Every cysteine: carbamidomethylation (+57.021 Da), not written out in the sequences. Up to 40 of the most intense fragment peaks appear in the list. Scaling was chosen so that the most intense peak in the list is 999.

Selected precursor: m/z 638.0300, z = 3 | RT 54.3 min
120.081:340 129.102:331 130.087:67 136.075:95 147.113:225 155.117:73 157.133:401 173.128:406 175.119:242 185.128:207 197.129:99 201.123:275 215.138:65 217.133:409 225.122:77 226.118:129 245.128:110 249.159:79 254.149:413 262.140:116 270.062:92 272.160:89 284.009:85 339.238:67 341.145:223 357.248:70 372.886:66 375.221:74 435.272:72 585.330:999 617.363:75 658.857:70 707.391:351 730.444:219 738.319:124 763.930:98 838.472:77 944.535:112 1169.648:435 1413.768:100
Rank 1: LASLLPFPQDVINKLDK as its M+1 isotope [fairly confident, 90%]
Modifications: none; Chemical formula: C89H147N21O25; Calculated monoisotopic mass: 1910.0877 Da; Intensity explained: 82%; Backbone bonds with an ion: 12 of 16; From protein: Aryl hydrocarbon receptor (AHR, P35869); Location: 50-66; Protein's organism: Homo sapiens; Precursor neutral mass: 1911.068 Da (M+1 peak)
Ions assigned: 147.113: y1+ +K, 262.140: y2+ +D, 375.221: y3+ +L, 617.363: y5+ +NK, 730.444: y6+ +I, 944.535: y8+ +DV, 1169.648: y10+ +PQ, 585.330: y10++, 658.857: y11++ +F, 1413.768: y12+ +P, 707.391: y12++, 763.930: y13++ +L, 185.128: b2+ +LA, 272.160: b3+ +S, 129.102: y1-H2O+, 130.087: y1-NH3+, 254.149: b3-H2O+, 157.133: a2+, 173.128: internal-SL-CO, 201.123: internal-SL, 217.133: internal-PF-CO, 226.118: internal-PQ, 245.128: internal-PF, 341.145: internal-PQD, 120.081: F immonium

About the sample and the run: The sample comes from Homo sapiens. Peptides were generated by digestion with trypsin. Ions fragmented via HCD.